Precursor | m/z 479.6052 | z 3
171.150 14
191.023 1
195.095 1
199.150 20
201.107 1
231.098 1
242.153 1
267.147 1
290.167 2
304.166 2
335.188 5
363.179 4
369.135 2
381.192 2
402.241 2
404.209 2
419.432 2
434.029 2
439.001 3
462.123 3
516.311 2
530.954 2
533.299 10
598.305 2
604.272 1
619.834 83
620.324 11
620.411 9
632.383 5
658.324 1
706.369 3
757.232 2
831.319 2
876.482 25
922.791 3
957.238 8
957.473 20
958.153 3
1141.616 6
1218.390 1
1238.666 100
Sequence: VVPAGHPFVTVASR
Posterior probability: 75%
Precursor neutral mass: 1435.794 Da
Ions assigned:
171.150,a2
363.179,int PAGH
533.299,y5
619.834,y12++
632.383,y6
876.482,y8
1141.616,y11
1238.666,y12

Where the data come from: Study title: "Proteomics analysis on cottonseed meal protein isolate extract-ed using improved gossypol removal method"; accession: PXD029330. Species sampled: Gossypium hirsutum. Sample details: material: cottonseed meal protein isolate; treatment: gossypol removal (phosphoric acid in ethanol). Cleaved with trypsin. Recorded on TripleTOF 6600.